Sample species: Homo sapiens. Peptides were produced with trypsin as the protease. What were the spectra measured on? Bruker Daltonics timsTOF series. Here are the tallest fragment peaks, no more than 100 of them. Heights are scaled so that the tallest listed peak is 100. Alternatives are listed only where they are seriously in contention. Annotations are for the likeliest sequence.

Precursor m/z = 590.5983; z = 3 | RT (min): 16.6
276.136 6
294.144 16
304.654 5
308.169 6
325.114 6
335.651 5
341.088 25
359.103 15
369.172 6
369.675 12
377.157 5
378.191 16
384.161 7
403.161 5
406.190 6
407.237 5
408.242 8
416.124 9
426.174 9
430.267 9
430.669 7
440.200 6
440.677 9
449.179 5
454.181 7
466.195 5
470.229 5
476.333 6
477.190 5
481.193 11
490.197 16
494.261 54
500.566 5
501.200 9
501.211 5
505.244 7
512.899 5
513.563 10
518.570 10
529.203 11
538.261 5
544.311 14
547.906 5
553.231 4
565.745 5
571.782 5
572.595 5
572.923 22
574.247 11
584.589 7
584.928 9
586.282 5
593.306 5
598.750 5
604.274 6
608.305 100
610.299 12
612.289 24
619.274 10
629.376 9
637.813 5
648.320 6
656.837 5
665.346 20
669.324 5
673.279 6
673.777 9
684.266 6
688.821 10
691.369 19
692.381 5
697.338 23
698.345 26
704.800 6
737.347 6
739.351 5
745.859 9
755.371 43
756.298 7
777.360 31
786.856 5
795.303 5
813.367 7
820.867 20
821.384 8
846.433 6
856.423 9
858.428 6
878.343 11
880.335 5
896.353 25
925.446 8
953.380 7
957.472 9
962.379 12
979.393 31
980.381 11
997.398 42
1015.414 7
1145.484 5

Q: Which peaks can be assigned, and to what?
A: y5+ at 608.305 | y4+ at 494.261 | y6+ at 755.371 | b9-H2O+ at 997.398 | y13++ at 777.360 | b8-H2O+ at 896.353 | y10++ at 612.289 | y12++ at 697.338 | y14++ at 820.867 | y12-CH4SO++ at 665.346 | y2+ at 294.144 | y6++ at 378.191 | b3-H2O+ at 359.103 | y5-CH4SO+ at 544.311 | y6-NH3++ at 369.675 | b5-H2O+ at 529.203 | y12-NH3++ at 688.821 | y13+++ at 518.570 | precursor-NH3+++ at 584.928 | y4-CH4SO+ at 430.267 | b4-H2O+ at 416.124 | y8+ at 957.472 | y7+ at 856.423 | b12-NH3++ at 673.777 | b9+ at 1015.414 | precursor-H2O+++ at 584.589 | b12-H2O++ at 673.279 | int. GIH at 308.169 | y2-H2O+ at 276.136 | b6+ at 684.266 | y8-H2O++ at 470.229 | b7-H2O+ at 795.303 | y5++ at 304.654 | y3+ at 407.237

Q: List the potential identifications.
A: ESC[+57.0215]GIHETTFNSIM[+15.9949]K
P(correct): 99%